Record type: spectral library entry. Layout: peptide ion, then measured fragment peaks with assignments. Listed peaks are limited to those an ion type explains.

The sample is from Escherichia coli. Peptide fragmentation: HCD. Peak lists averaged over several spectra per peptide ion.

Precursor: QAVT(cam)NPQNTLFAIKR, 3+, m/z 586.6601
101.071[311] a(1);
120.081[917] F immonium;
175.119[999] y(1);
244.165[300] y(4) 2+;
487.333[227] y(4);
553.274[350] b(5)-H2O;
594.350[854] y(10) 2+;
634.404[512] y(5);
747.493[171] y(6);
848.530[123] y(7);
962.577[472] y(8)
Match confidence: 99%

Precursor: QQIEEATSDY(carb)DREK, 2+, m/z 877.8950
239.113[859] b(2)-H2O;
240.098[979] b(2)-NH3;
243.134[424] internal-IE;
257.123[987] b(2);
259.092[482] internal-EE;
330.130[117] internal-EEA;
352.197[338] b(3)-H2O;
353.182[851] b(3)-NH3;
370.209[175] b(3);
372.176[193] internal-IEE;
432.259[344] y(3);
481.238[204] b(4)-H2O;
482.226[384] b(4)-NH3;
610.285[154] b(5)-H2O;
611.271[195] b(5)-NH3;
681.322[141] b(6)-H2O;
753.356[654] y(5);
783.358[154] b(7)-NH3;
868.380[211] y(6);
868.890[999] p-H2O 2+;
938.396[110] y(7)-NH3;
955.412[511] y(7);
1039.423[169] y(8)-NH3;
1056.464[823] y(8);
1127.495[494] y(9);
1256.546[338] y(10);
1368.539[175] y(11)-NH3;
1385.573[432] y(11)
Match confidence: 99%